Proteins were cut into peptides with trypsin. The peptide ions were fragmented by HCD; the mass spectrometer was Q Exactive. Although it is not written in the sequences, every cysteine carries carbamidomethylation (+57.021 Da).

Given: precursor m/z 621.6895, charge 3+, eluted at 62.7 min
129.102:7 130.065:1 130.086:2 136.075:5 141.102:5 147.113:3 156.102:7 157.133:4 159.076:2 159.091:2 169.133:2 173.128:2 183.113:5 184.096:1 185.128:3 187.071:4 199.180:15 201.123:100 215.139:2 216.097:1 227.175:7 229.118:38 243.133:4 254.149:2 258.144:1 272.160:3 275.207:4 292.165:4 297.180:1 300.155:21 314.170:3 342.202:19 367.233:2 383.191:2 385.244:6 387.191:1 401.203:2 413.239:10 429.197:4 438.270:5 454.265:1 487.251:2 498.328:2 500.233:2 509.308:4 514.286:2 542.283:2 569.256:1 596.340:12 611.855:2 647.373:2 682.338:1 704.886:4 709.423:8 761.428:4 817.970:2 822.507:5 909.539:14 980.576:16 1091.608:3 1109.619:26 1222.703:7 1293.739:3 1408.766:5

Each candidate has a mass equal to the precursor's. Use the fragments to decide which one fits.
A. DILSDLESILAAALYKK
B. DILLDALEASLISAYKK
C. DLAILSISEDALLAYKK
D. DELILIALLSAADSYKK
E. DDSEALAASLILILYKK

Selected: B, DILLDALEASLISAYKK. Matched fragment ions of the b and y series: 7 for A, 20 for B, 8 for C, 3 for D and 3 for E.

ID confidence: almost certain
What each peak is: 201.123 a2, 229.118 b2, 1109.619 y10, 300.155 int(LDA), 342.202 b3, 980.576 y9, 199.180 int(IL-28), 909.539 y8, 596.340 y5, 413.239 int(LLDA), 709.423 y6, 129.102 y1-18, 1222.703 y11, 227.175 int(IL), 385.244 int(ASLI), 822.507 y7, 136.075 imm Y, 438.270 y3, 1408.766 y13, 275.207 y2, 157.133 int(AL-28), 243.133 int(LE), 187.071 int(DA), 429.197 int(DALE), 704.886 y13^2, 761.428 y14^2, 292.165 int(YK), 509.308 y4, 1091.608 y10-18, 272.160 int(ASL), 185.128 int(AL), 147.113 y1, 314.170 int(ALE), 1293.739 y12, 611.855 y11^2, 254.149 int(ASL-18), 647.373 y12^2, 817.970 y15^2, 215.139 int(LE-28), 159.076 int(AS), 130.086 y1-17, 401.203 int(LEAS)